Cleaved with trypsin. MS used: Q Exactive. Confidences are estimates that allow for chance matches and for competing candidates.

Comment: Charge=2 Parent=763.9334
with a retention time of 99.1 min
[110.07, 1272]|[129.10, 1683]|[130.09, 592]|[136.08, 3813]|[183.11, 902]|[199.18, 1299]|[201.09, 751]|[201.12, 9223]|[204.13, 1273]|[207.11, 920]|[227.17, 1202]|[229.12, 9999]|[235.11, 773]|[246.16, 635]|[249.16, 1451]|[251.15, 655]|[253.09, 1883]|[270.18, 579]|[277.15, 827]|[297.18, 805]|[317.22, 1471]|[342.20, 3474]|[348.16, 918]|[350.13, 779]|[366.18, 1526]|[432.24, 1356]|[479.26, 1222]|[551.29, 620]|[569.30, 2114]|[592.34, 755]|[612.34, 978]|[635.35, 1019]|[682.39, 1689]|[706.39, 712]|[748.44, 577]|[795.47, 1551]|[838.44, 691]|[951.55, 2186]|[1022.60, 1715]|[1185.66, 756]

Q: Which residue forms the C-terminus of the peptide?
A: Lysine, written K.

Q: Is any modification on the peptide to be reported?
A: No, nothing to report.

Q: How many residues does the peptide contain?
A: Its length is 14 residues.

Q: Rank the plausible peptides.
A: DLLYAGVILHDLGK
Confidence: near certain

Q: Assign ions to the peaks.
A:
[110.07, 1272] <imm. H>|[129.10, 1683] <y_1-H2O+>|[130.09, 592] <y_1-NH3+>|[136.08, 3813] <imm. Y>|[183.11, 902] <?>|[199.18, 1299] <int(LL-CO)>|[201.09, 751] <?>|[201.12, 9223] <a_2+>|[204.13, 1273] <y_2+>|[207.11, 920] <int(YA-CO)>|[227.17, 1202] <int(LL)>|[229.12, 9999] <b_2+>|[235.11, 773] <int(YA)>|[246.16, 635] <?>|[249.16, 1451] <int(LY-CO)>|[251.15, 655] <int(LH)>|[253.09, 1883] <int(HD)>|[270.18, 579] <int(GVI)>|[277.15, 827] <int(LY)>|[297.18, 805] <?>|[317.22, 1471] <y_3+>|[342.20, 3474] <b_3+>|[348.16, 918] <?>|[350.13, 779] <?>|[366.18, 1526] <int(LHD)>|[432.24, 1356] <y_4+>|[479.26, 1222] <int(ILHD)>|[551.29, 620] <y_5-H2O+>|[569.30, 2114] <y_5+>|[592.34, 755] <?>|[612.34, 978] <?>|[635.35, 1019] <?>|[682.39, 1689] <y_6+>|[706.39, 712] <?>|[748.44, 577] <?>|[795.47, 1551] <y_7+>|[838.44, 691] <?>|[951.55, 2186] <?>|[1022.60, 1715] <y_10+>|[1185.66, 756] <y_11+>

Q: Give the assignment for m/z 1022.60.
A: The peak at m/z 1022.60 is y_10+: the last 10 residues (AGVILHDLGK), charge 1+.

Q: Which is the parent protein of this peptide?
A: OB-fold nucleic acid binding domain protein (BG04_2868, A0A0B6AMP1), residues 184 to 197.

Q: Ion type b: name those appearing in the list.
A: b2 and b3.

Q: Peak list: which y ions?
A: y2, y3, y4, y5, y6, y7, y10 and y11.